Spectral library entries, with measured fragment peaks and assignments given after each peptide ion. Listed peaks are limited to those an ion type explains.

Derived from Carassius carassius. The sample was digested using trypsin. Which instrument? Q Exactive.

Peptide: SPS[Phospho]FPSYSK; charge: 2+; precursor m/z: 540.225
157.097 17 a2
185.092 59 b2
234.144 14 y2
254.113 18 b3-H3PO4
397.206 17 y3
496.702 13 y8^2
581.294 100 y5
728.364 29 y6
797.377 93 y7-H3PO4
Conf.: 98%

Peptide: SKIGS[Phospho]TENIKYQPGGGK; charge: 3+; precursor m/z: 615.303
171.112 1 int. IG
198.123 4 b2-H2O
204.134 1 y2
216.134 16 b2
261.155 3 y3
311.208 4 b3-H2O
318.176 1 y4
329.217 6 b3
415.229 31 y5
526.263 4 y6-NH3
543.284 3 y6
706.351 21 y7
799.396 5 b8-H3PO4
814.883 6 y15^2
834.445 24 y8
897.367 1 b8
912.476 4 b9-H3PO4
947.526 3 y9
1010.452 1 b9
1061.575 7 y10
1291.661 6 y12
1360.681 16 y13-H3PO4
1417.703 80 y14-H3PO4
1530.788 100 y15-H3PO4
1756.860 4 y16
1843.893 39 parent
Conf.: 85%
Not ruled out: SKIGST[Phospho]ENIKYQPGGGK [10%]